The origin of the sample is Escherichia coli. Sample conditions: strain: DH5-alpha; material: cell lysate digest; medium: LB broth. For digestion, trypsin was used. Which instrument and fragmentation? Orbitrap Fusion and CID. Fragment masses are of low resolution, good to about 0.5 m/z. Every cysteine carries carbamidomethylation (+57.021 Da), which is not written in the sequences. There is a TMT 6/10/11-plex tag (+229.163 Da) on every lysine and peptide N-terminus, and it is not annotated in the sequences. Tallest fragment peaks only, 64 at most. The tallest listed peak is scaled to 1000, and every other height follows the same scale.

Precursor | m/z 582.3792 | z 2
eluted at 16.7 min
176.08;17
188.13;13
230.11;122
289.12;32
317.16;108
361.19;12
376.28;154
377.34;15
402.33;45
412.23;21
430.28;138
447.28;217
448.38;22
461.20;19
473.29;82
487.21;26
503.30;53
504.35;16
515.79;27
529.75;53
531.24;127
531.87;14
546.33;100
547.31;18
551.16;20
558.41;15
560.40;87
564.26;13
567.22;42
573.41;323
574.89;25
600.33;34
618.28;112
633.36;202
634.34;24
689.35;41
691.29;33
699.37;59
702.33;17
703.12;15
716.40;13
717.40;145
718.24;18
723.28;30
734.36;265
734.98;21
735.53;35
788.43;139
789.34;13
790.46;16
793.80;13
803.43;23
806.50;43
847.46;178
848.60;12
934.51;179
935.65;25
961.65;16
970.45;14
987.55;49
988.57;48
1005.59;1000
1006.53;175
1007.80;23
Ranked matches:
  SLTSVAK 0.99
Modified residues: only the fixed ones; Formula: C46[13C]8H96N10[15N]2O15; Calculated mass: 1162.7327 Da; Precursor mass error: +9.6 ppm; Explained intensity: 52%; Bonds covered: 6 of 6
Fragment assignments:
- a1+, 289.12
- b1+, 317.16
- y1+, 376.28
- y1+ isotope, 377.34
- a2+, 402.33
- b2-H2O+, 412.23
- b2+, 430.28
- y2+, 447.28
- y2+ isotope, 448.38
- a3+, 503.30
- b3+, 531.24
- y3+, 546.33
- y3+ isotope, 547.31
- precursor-H2O++, 573.41
- b4-H2O+, 600.33
- b4+, 618.28
- y4+, 633.36
- y4+ isotope, 634.34
- a5+, 689.35
- b5-H2O+, 699.37
- b5+, 717.40
- b5+ isotope, 718.24
- y5+, 734.36
- b6+, 788.43
- b6+ isotope, 789.34
- y6+, 847.46
- y6+ isotope, 848.60